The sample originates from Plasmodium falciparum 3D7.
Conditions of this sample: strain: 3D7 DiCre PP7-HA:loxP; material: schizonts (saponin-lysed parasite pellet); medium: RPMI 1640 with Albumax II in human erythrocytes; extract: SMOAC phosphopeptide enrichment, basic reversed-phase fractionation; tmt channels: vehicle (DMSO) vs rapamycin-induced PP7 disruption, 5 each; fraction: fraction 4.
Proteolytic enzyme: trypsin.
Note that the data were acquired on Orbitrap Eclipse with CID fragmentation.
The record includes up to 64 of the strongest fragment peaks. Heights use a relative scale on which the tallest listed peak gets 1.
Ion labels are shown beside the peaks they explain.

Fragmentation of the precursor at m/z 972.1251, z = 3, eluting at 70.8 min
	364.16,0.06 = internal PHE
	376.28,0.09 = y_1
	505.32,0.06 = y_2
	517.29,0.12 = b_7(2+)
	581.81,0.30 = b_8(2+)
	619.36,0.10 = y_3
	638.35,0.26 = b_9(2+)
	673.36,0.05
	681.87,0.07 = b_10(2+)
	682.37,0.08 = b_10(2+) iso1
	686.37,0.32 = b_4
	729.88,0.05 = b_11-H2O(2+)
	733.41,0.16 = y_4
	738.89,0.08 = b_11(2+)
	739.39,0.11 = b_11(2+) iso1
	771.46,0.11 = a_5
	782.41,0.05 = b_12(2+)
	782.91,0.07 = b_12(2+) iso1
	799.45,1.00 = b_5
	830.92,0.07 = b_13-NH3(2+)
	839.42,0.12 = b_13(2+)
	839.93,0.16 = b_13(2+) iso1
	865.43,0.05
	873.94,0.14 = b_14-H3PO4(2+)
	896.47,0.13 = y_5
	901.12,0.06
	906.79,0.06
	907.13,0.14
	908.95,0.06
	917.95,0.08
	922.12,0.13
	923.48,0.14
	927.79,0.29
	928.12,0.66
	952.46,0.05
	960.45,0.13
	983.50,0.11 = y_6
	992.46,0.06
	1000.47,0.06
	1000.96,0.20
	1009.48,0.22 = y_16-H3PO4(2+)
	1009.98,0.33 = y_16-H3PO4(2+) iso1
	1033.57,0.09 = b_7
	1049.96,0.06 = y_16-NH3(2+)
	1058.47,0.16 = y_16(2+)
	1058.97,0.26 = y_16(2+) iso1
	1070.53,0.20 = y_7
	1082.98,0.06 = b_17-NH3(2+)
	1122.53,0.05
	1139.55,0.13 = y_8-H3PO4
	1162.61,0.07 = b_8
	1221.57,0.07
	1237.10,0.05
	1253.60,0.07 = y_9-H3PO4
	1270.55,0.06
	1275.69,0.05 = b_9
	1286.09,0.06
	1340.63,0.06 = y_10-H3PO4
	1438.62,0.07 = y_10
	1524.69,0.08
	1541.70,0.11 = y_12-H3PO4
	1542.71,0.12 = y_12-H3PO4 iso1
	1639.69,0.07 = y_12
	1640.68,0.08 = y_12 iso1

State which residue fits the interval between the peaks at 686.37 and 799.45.
gap=113.08; residue=leucine or isoleucine (L/I); residue mass=113.08

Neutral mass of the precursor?
(m/z − 1.00728) × 3 = 2913.353 Da.

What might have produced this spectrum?
[TMT6plex]-DNINIPHEISNSNS[Phospho]SSYNNEK[TMT6plex] [0.98]

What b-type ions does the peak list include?
b4, b5, b7, b8, b9, b10, b11, b12 and b13.

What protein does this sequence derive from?
Protein phosphatase PPM4, putative (PF3D7_1249300, Q8I4U1), residues 29 to 49.